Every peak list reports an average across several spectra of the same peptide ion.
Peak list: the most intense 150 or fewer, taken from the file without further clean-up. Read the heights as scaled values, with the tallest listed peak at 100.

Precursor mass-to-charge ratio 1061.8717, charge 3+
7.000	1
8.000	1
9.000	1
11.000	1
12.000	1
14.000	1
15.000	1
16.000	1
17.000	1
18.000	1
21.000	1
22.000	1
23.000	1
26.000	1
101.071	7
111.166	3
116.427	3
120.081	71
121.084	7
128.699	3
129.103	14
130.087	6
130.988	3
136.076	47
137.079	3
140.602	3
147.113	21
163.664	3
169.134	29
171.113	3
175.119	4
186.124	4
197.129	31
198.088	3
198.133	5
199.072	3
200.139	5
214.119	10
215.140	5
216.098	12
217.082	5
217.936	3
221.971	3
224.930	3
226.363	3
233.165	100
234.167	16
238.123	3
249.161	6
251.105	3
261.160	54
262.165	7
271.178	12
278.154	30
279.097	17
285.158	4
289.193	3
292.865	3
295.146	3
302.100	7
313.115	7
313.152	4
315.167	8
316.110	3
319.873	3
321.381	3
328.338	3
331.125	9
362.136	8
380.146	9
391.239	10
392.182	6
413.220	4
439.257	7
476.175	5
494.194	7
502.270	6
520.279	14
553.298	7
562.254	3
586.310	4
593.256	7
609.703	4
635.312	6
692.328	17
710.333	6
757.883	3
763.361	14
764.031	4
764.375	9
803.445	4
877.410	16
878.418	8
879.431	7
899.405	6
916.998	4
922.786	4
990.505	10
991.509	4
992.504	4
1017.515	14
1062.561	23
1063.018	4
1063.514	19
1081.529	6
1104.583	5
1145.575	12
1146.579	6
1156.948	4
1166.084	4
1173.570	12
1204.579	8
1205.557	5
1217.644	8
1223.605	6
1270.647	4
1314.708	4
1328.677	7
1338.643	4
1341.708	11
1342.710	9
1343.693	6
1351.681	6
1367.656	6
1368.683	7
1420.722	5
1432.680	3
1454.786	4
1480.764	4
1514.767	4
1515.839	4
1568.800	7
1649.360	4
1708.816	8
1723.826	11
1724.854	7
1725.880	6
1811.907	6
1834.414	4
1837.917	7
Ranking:
1. FLYDTNVGAGLPVIENLQNLLNAGDELMK, carrying a sodium ion in place of a proton (+21.982 Da) at an undetermined site: very high, 99%
Organism: Escherichia coli
Matched peaks: a2 = 233.165; immonium F = 120.081; b2 = 261.160; immonium Y = 136.076; int PV = 197.129; y2 = 278.154; int PV-CO = 169.134; y1 = 147.113; y6 = 692.328; a2 isotope = 234.167; y8 = 877.410; y7 = 763.361; y1-H2O = 129.103; y4 = 520.279; int TN = 216.098; a11 = 1145.575; b11 = 1173.570; int NV = 214.119; y9 = 990.505; y3 = 391.239; y7 isotope = 764.375; y8 isotope = 878.418; y11 = 1217.644; int TNV = 315.167; b16-NH3 = 1708.816; int PVIE = 439.257; int PVIEN = 553.298; y12-NH3 = 1328.677; int GDE = 302.100; immonium F isotope = 121.084; b2 isotope = 262.165; immonium Q = 101.071; y8 2nd isotope = 879.431; y1-NH3 = 130.087; y5 = 635.312; b16 = 1725.880; y4-H2O = 502.270; b13-H2O = 1351.681; a11 isotope = 1146.579; int PV isotope = 198.133; y9 isotope = 991.509; int NV-CO = 186.124; b12 = 1270.647; y9 2nd isotope = 992.504; int VGAG = 285.158; immonium Y isotope = 137.079; int TN-H2O = 198.088; int GL = 171.113

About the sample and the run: Taxon: Escherichia coli. These are HCD spectra.